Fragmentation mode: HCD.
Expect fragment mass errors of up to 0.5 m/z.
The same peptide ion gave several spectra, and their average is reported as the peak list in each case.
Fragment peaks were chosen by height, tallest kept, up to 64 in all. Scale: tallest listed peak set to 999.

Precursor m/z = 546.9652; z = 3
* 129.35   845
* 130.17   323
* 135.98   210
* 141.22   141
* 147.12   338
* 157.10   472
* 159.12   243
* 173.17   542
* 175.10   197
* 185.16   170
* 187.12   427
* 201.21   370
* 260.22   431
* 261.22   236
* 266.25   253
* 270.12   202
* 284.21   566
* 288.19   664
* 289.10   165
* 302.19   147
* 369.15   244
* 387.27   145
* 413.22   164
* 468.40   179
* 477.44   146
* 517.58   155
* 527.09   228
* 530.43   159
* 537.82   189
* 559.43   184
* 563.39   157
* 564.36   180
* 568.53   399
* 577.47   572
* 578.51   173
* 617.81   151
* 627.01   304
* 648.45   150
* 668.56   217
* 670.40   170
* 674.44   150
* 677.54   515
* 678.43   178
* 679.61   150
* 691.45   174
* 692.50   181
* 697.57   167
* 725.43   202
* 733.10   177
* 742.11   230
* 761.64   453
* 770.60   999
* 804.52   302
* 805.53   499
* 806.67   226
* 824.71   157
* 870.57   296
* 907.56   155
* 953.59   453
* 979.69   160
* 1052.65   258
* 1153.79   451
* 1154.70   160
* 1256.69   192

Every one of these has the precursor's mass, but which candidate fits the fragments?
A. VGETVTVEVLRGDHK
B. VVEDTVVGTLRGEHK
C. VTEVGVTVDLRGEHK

Candidate A.

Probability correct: 0.99
Assignments: y1 147.12; b2 157.10; y2-H2O 266.25; y2 284.21; b4-H2O 369.15; b4 387.27; y8-H2O++ or b5-H2O 468.40; y8++ 477.44; y9++ 527.09; y10++ 577.47; y11++ 627.01; y12-H2O++ 668.56; y12++ 677.54; y6 725.43; y13-H2O++ 733.10; y13++ 742.11; y14++ 770.60; y8 953.59; y9 1052.65; y10 1153.79; y10 isotope 1154.70